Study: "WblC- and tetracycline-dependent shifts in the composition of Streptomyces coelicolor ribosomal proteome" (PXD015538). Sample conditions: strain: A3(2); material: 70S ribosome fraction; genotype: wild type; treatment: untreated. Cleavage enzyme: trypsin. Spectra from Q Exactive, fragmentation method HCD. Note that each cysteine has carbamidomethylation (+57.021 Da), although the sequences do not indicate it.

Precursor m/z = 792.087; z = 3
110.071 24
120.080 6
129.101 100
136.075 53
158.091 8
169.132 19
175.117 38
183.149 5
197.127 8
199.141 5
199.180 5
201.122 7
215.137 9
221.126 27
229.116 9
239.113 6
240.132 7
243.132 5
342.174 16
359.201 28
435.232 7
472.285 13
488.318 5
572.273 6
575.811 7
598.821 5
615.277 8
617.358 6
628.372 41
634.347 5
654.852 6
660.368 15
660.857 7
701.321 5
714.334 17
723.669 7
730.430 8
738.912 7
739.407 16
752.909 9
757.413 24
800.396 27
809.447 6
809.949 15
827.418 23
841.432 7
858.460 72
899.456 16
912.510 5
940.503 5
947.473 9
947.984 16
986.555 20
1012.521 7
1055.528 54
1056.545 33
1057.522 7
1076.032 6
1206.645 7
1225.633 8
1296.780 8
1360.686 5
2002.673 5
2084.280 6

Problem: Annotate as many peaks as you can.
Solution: y1 +R 175.117, y3 +PS 359.201, y4 +I 472.285, y6 +GV 628.372, y7 +E 757.413, y8 +T 858.460, y9 +K 986.555, y11 +GY 1206.645, y12²⁺ +I 660.368, b6 714.334, b7 +L 827.418, b8 +L 940.503, b9 +D 1055.528, b11 +IG 1225.633, y1-NH3 158.091, y3-NH3 342.174, y7-H2O 739.407, y8-NH3 841.432, a8 912.510, internal EV-CO 201.122, internal EV 229.116, immonium Y 136.075

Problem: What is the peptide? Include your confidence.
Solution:
1. VDRDEVLLDIGYKTEGVIPSR (confidence 99%)

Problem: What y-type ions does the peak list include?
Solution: y1, y3, y4, y6, y7, y8, y9, y11 and y12.

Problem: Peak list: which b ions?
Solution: b6, b7, b8, b9 and b11.

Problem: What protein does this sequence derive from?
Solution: Small ribosomal subunit protein bS1 (rpsA, Q9S2K5), residues 49 to 69.